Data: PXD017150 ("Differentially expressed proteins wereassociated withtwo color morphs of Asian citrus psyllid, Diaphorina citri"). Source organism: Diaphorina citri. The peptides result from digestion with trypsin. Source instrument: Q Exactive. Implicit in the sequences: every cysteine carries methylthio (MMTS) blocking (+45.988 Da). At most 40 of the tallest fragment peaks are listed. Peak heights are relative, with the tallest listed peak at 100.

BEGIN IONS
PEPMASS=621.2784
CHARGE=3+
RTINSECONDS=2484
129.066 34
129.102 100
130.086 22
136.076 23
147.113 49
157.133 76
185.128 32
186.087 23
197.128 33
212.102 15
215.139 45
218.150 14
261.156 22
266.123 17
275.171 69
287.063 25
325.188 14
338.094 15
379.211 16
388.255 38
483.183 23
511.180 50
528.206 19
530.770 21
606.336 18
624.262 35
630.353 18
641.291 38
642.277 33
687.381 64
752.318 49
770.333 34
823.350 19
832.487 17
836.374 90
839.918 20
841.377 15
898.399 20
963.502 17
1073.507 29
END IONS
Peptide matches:
1) EICHLQAGQCGNQIGAK (99%)
Mods: only the fixed ones | Precursor error: +1.6 ppm | Matched intensity: 67% | Bonds covered: 11 of 16 | Source protein: Tubulin beta-1 chain-like (LOC103509745, A0A1S4ECH1) | Neutral mass: 1860.813 Da | Order not shown by the fragments: E1-L5, N12-Q13
Ion assignments: 147.11 y1, 218.15 y2, 275.17 y3, 388.26 y4, 630.35 y6, 687.38 y7, 836.37 y8, 642.28 b5, 770.33 b6, 841.38 b7, 898.40 b8, 129.10 y1-H2O, 130.09 y1-NH3, 511.18 b4-H2O, 624.26 b5-H2O, 752.32 b6-H2O, 823.35 b7-H2O, 215.14 a2, 129.07 internal-AG, 186.09 internal-GQ, 287.06 internal-CH, 379.21 internal-HLQ, 528.21 internal-CHLQ